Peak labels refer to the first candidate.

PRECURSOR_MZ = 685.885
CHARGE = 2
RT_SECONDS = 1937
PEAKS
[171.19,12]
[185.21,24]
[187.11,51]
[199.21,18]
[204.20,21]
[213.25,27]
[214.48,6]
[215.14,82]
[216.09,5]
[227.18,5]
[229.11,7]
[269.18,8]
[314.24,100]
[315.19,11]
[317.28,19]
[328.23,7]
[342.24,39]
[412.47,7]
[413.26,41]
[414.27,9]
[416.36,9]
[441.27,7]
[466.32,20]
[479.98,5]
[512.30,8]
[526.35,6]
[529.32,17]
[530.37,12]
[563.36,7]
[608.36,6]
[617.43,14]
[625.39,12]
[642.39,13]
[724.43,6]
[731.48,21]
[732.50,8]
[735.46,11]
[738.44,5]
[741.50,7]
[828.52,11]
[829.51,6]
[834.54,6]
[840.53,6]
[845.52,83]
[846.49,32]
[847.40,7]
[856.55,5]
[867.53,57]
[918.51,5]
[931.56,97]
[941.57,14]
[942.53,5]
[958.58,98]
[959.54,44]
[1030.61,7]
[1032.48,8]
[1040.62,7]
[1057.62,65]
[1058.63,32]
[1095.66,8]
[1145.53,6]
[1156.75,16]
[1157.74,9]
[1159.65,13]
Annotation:
- y2 +GK, 204.20
- y3 +L, 317.28
- y4 +V, 416.36
- y5 +N, 530.37
- y6 +S, 617.43
- y7 +N, 731.48
- y8 +N, 845.52
- y9 +I, 958.58
- y9²⁺, 479.98
- y10 +V, 1057.62
- y10²⁺, 529.32
- y11 +V, 1156.75
- b2 +DV, 215.14
- b3 +V, 314.24
- b4 +V, 413.26
- b5 +I, 526.35
- y5-H2O, 512.30
- y8-NH3, 828.52
- y9-NH3, 941.57
- y10-NH3, 1040.62
- a2, 187.11
- b4+i, 414.27
- y7+i, 732.50
- y8-NH3+i, 829.51
- y8+i, 846.49
- y9-NH3+i, 942.53
- y9+i, 959.54
- y10+i, 1058.63
- y11+i, 1157.74
Best candidate: DVVVINNSNVLGK
Match confidence: 0.99
Chemical formula: C59H103N17O20; Bonds covered: 10 of 12; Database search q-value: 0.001; Observed mass: 1369.755 Da; Residues the ladder does not order: D1-V2, G12-K13

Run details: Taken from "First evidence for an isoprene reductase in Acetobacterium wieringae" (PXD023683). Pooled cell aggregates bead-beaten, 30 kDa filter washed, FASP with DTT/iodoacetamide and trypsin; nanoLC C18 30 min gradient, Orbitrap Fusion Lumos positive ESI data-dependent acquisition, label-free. Sample details: organism: enrichment culture (Acetobacterium wieringae and Comamonas sp.); material: cells; medium: H2/bicarbonate minimal medium; treatment: no isoprene; time: 10 days. Proteins were proteolysed with trypsin. Instrument: Orbitrap Fusion Lumos (fragmentation by HCD). Fragment tolerance: 0.5 m/z.